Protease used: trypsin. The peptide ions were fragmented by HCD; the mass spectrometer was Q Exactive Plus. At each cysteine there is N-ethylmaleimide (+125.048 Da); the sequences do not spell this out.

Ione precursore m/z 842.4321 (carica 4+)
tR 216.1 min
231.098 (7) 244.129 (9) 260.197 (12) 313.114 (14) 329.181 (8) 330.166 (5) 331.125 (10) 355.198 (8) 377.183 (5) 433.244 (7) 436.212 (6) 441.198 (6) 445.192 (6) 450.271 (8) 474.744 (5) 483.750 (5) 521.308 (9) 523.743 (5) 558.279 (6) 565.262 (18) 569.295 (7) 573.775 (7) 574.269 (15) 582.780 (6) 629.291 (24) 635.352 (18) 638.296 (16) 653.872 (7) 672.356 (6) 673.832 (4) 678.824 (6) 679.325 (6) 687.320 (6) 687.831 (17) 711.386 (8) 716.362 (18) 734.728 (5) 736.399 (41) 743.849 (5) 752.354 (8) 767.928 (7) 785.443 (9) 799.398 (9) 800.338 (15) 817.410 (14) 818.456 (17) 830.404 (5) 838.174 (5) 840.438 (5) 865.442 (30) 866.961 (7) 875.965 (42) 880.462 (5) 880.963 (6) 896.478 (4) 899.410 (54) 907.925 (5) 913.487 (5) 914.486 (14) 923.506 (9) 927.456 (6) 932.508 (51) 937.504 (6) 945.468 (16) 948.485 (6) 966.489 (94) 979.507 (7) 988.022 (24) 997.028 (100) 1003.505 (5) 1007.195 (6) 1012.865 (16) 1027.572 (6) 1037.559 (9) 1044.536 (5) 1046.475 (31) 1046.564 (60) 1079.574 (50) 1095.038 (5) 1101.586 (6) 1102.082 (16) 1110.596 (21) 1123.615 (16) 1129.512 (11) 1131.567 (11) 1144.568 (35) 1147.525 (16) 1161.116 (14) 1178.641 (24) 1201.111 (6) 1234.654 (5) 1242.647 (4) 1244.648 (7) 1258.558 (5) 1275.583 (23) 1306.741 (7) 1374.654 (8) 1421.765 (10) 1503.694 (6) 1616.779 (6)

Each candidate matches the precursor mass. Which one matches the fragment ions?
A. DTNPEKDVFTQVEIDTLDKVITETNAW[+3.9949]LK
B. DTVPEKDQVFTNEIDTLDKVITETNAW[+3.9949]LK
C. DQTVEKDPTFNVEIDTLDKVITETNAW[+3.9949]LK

A
b and y ions matched: 42 for A, 27 for B and 30 for C.

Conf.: probable
Labelled peaks: 231.10 [TE internal] | 244.13 [KD internal] | 260.20 [y2] | 313.11 [b3-H2O] | 329.18 [TQV internal] | 330.17 [IDT internal] | 331.13 [b3] | 355.20 [PEK internal] | 377.18 [FTQ internal] | 433.24 [y3-NH3] | 445.19 [DTLD internal] | 450.27 [y3] | 474.74 [y8-H2O++] | 483.75 [y8++] | 521.31 [y4] | 523.74 [b9++] | 565.26 [b10-H2O++] | 569.30 [PEKDV internal] | 574.27 [b10++] | 629.29 [b11-H2O++] | 635.35 [y5] | 638.30 [b11++] | 653.87 [y11++] | 678.82 [b12-H2O++] | 679.33 [b12-H2O++ M+1] | 687.83 [b12++] | 711.39 [y12++] | 716.36 [PEKDVF internal] | 736.40 [y6] | 752.35 [b13++] | 767.93 [y13++] | 800.34 [b7] | 818.46 [y14++] | 838.17 [precursor-NH3++++] | 865.44 [y7] | 866.96 [y15-H2O++] | 875.97 [y15++] | 899.41 [b8] | 907.93 [b16-H2O++] | 923.51 [y16-H2O++] | 932.51 [y16++] | 937.50 [y24+++] | 948.49 [y8-H2O] | 966.49 [y8] | 988.02 [y17-H2O++] | 997.03 [y17++] | 1012.87 [y26+++] | 1037.56 [y18-H2O++] | 1046.48 [b9] | 1046.56 [y18++] | 1079.57 [y9] | 1095.04 [b19++] | 1101.59 [y19-H2O++] | 1102.08 [y19-NH3++] | 1110.60 [y19++] | 1129.51 [b10-H2O] | 1144.57 [b20++] | 1147.53 [b10] | 1161.12 [y20++] | 1178.64 [y10] | 1201.11 [b21++] | 1234.65 [y21++] | 1258.56 [b11-NH3] | 1275.58 [b11] | 1306.74 [y11] | 1374.65 [b12] | 1421.77 [y12] | 1503.69 [b13] | 1616.78 [b14]